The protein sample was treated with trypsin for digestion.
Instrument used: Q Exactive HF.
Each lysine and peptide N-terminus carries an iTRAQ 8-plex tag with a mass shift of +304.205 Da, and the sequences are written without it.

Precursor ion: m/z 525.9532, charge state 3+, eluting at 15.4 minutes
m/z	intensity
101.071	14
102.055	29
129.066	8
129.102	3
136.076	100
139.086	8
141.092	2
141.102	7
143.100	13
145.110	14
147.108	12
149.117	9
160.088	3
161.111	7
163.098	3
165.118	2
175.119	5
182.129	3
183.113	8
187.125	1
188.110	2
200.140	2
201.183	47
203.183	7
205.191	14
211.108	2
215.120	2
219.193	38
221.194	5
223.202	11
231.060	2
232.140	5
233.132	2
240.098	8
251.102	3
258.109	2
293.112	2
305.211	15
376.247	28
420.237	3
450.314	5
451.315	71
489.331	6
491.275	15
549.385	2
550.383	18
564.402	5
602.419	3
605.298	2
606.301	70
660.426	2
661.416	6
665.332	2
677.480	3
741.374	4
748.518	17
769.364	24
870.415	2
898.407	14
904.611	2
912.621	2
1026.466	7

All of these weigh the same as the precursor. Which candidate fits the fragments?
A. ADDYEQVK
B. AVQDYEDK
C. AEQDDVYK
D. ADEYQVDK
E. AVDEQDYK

A

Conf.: very strong, 99%
Annotation: 101.071 -> imm. Q, 102.055 -> imm. E, 136.076 -> imm. Y, 231.060 -> internal DD, 240.098 -> internal EQ-H2O, 258.109 -> internal EQ, 293.112 -> internal YE, 305.211 -> whole tag, 376.247 -> b1, 451.315 -> y1, 491.275 -> b2, 550.383 -> y2, 606.301 -> b3, 661.416 -> y3-NH3, 741.374 -> a4, 769.364 -> b4, 870.415 -> a5, 898.407 -> b5, 1026.466 -> b6